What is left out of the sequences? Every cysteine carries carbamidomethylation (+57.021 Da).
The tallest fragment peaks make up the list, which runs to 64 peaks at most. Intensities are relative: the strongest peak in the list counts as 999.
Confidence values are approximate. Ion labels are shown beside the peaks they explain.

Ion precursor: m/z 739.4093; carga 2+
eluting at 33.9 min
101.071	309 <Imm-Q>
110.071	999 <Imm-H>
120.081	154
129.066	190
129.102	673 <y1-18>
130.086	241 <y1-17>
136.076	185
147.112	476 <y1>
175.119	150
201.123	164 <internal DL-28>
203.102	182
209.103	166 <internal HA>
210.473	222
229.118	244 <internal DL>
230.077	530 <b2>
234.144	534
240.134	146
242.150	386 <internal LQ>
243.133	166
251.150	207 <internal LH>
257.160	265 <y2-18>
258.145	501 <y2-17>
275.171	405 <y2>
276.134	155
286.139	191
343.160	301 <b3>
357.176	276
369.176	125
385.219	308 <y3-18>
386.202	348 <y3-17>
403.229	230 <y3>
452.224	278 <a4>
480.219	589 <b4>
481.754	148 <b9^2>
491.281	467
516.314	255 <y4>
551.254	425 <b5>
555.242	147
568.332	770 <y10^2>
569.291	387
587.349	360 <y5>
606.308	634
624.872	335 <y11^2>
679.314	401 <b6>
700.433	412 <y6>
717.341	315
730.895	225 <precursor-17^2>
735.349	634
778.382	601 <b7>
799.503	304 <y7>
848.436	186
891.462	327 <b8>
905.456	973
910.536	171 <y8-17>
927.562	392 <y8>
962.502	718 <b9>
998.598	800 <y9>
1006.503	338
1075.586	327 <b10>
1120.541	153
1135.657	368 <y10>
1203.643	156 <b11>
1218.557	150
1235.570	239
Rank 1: NDLHAQVLALQQK, 0.99
Precursor mass error: -0.6 ppm | Bond coverage: 11 of 12 | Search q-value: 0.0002 | Neutral mass: 1476.804 Da | Order not fixed by the main ion series: N1-D2

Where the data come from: Sample: Actinia fragacea. Sample details: extract: SDT buffer protein extract, trypsin digest. The peptides come from proteins digested with trypsin. Recorded on Q Exactive HF.